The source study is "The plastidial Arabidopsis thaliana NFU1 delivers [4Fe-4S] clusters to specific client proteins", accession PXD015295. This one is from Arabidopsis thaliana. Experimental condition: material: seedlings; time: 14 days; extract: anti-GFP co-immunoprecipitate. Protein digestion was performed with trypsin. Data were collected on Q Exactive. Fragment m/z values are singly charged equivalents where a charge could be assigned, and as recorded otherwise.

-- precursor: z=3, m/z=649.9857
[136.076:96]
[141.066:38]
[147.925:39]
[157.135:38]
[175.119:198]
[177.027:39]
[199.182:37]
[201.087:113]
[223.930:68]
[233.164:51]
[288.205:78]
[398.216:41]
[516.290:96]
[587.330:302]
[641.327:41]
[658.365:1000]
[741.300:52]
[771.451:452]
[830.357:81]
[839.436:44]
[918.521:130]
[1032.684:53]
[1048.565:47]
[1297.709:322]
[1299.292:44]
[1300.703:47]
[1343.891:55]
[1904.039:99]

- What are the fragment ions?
  y1 +R 175.119
y2 +I 288.205
y4 +NN 516.290
y5 +A 587.330
y6 +A 658.365
y7 +I 771.451
y8 +F 918.521
b2 +EA 201.087
b9 830.357
b8-H2O 741.300

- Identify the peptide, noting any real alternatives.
  EAVDDTAGAAEFIAANNIR
Chance of being right: 0.99

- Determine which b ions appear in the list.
  b2 and b9.

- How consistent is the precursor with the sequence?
  Computed m/z 649.9851, giving +1.0 ppm error.

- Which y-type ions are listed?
  y1, y2, y4, y5, y6, y7 and y8.

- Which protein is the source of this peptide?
  Arogenate dehydratase 3, chloroplastic (ADT3, Q9ZUY3), residues 243 to 261; the same sequence is also encoded elsewhere (other genes: 3).